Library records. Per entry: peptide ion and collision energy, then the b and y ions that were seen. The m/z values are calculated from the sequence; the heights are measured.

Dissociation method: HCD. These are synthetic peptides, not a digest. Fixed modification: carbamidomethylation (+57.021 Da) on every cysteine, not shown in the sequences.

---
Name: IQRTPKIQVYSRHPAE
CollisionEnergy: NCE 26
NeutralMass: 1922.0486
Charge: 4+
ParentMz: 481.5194
MZ: [148.060, 219.098, 316.150, 362.727, 400.544, 419.269, 475.593, 483.298, 490.956, 499.299, 532.832, 536.642, 543.770, 561.309, 568.993, 592.672, 600.312, 603.995, 696.342, 724.446, 735.931, 804.460, 859.406]
intensity: [11, 3, 21, 2, 1, 2, 3, 5, 5, 1, 7, 100, 2, 2, 4, 25, 2, 7, 5, 2, 8, 2, 2]
ion: ["y(1)", "y(2)", "y(3)", "b(6)++", "y(10)+++", "b(7)++", "y(12)+++", "b(8)++", "b(12)+++", "b(4)", "b(9)++", "b(13)+++", "y(9)++", "y(14)+++", "b(14)+++", "b(15)+++", "y(10)++", "y(15)+++", "y(6)", "b(6)", "b(12)++", "b(13)++", "y(7)"]

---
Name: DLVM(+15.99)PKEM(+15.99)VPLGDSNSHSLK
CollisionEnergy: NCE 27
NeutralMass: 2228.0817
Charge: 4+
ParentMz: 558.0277
MZ: [147.113, 229.118, 260.197, 328.187, 347.229, 385.532, 386.701, 444.215, 472.725, 475.222, 484.288, 488.728, 529.267, 538.262, 553.279, 571.320, 577.794, 585.630, 627.328, 634.641, 667.664, 685.363, 700.370, 765.367, 772.395, 829.412, 877.941, 887.422, 944.443, 976.448, 1057.527, 1075.516, 1154.580]
intensity: [4, 39, 1, 15, 4, 27, 9, 3, 18, 10, 3, 7, 13, 2, 3, 4, 100, 54, 4, 27, 29, 5, 1, 2, 8, 3, 23, 5, 34, 9, 9, 5, 12]
ion: ["y(1)", "b(2)", "y(2)", "b(3)", "y(3)", "y(11)+++", "y(7)++", "y(8)++", "y(9)++", "b(4)", "y(4)", "b(8)++", "y(10)++", "b(9)++", "y(15)+++", "y(5)", "y(11)++", "y(16)+++", "y(12)++", "y(17)+++", "y(18)+++", "y(6)", "b(6)", "y(14)++", "y(7)", "b(7)", "y(16)++", "y(8)", "y(9)", "b(8)", "y(10)", "b(9)", "y(11)"]

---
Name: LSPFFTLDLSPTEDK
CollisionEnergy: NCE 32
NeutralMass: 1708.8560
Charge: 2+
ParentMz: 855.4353
MZ: [147.113, 201.123, 262.140, 298.176, 391.182, 445.245, 492.230, 589.283, 592.313, 676.315, 693.361, 755.377, 789.399, 798.893, 806.445, 904.426, 921.472, 1017.510, 1118.558, 1265.626, 1412.694, 1509.747, 1596.779]
intensity: [7, 9, 14, 2, 8, 6, 6, 100, 6, 59, 5, 56, 41, 6, 4, 73, 7, 55, 87, 80, 22, 10, 1]
ion: ["y(1)", "b(2)", "y(2)", "b(3)", "y(3)", "b(4)", "y(4)", "y(5)", "b(5)", "y(6)", "b(6)", "y(13)++", "y(7)", "y(14)++", "b(7)", "y(8)", "b(8)", "y(9)", "y(10)", "y(11)", "y(12)", "y(13)", "y(14)"]